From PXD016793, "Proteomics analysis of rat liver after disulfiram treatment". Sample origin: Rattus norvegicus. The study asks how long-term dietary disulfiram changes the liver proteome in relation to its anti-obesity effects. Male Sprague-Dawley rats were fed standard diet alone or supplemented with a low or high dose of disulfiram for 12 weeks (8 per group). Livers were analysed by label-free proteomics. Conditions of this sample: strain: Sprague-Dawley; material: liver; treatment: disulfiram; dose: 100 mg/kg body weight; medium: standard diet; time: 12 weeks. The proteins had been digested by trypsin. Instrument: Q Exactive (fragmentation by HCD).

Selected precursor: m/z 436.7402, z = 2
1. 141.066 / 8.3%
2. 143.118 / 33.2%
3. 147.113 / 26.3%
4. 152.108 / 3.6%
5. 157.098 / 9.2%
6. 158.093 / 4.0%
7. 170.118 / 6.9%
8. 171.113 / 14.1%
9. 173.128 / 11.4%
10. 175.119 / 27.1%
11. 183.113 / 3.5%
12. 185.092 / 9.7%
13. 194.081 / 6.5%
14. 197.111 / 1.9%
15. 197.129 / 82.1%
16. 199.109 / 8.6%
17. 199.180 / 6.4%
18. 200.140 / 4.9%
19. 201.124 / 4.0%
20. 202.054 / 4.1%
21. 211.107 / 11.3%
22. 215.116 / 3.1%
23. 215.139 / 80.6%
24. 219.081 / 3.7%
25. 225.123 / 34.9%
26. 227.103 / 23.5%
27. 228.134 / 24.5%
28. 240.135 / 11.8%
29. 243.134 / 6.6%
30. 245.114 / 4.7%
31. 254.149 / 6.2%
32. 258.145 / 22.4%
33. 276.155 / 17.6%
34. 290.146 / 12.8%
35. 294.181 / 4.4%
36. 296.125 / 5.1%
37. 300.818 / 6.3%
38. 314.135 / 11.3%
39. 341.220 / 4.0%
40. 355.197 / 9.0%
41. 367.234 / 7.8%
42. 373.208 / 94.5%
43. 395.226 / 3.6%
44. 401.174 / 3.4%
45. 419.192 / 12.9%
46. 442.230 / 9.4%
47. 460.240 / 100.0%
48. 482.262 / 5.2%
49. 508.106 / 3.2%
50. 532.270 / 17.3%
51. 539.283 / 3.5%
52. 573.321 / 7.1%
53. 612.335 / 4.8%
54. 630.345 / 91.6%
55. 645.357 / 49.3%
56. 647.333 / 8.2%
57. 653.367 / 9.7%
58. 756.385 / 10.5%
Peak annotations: 147.113 = y1 +K; 276.155 = y2 +E; 373.208 = y3 +P; 460.240 = y4 +S; 573.321 = y5 +L; 630.345 = y6 +G; 243.134 = b2 +EL; 258.145 = y2-18; 355.197 = y3-18; 442.230 = y4-18; 612.335 = y6-18; 225.123 = b2-18; 395.226 = b4-18; 482.262 = b5-18; 215.139 = a2; 143.118 = int. LG-28; 157.098 = int. SP-28; 171.113 = int. LG; 173.128 = int. LS-28; 183.113 = int. LS-18; 185.092 = int. SP; 199.109 = int. PE-28; 201.124 = int. LS; 227.103 = int. PE; 296.125 = int. SPE-18; 314.135 = int. SPE
Best candidate: ELGLSPEK
Confidence: confident, 99%
PTMs: none; Elemental formula: C38H65N9O14; Monoisotopic mass: 871.4651 Da; Intensity explained: 63%; Bond coverage: 6 of 7; Residues the ladder does not order: E1-L2